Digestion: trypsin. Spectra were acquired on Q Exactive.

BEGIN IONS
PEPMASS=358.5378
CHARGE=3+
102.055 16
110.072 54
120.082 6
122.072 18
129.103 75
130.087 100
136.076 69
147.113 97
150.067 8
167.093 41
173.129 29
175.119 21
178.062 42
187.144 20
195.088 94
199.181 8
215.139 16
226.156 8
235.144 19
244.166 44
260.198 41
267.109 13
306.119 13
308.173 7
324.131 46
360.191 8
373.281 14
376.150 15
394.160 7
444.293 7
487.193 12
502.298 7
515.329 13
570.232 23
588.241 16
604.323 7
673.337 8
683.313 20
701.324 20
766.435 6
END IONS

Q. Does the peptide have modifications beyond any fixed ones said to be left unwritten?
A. No modifications to list.

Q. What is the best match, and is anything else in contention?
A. IGHEYTLIK (99%)

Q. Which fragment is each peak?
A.
- imm(E), 102.055
- imm(H), 110.072
- y1-H2O, 129.103
- y1-NH3, 130.087
- imm(Y), 136.076
- y1, 147.113
- internal GH-CO, 167.093
- y3^2, 187.144
- internal GH, 195.088
- internal TL, 215.139
- y2, 260.198
- internal HE, 267.109
- internal GHE-H2O, 306.119
- b3, 308.173
- internal GHE, 324.131
- y3, 373.281
- internal EYT-H2O, 376.150
- internal EYT, 394.160
- internal GHEY, 487.193
- b6-H2O, 683.313
- b6, 701.324
- y6, 766.435